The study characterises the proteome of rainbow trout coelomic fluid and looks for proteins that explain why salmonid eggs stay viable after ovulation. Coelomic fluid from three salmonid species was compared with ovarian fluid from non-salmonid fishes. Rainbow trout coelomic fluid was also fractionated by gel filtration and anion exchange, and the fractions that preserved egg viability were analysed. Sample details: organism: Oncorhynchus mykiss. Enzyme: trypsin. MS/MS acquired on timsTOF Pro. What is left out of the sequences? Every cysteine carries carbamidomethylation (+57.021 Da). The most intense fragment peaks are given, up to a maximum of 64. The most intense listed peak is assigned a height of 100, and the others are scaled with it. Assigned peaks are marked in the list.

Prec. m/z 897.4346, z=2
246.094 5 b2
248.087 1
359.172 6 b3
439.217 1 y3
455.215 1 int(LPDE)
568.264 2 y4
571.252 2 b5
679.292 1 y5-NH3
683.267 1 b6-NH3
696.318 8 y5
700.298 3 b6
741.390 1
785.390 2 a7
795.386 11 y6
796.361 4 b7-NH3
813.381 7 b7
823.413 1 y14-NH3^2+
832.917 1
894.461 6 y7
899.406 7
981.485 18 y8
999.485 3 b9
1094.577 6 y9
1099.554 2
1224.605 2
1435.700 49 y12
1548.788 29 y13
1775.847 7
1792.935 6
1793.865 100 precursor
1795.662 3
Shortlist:
1) MNLPDEISVVQEEYK: 99%
Formula: C78H124N18O28S
Mass error: -0.4 ppm
Share of listed intensity explained: 90%
Bond coverage: 10 of 14
Residues the ladder does not order: M1-N2, P4-D5, E13-K15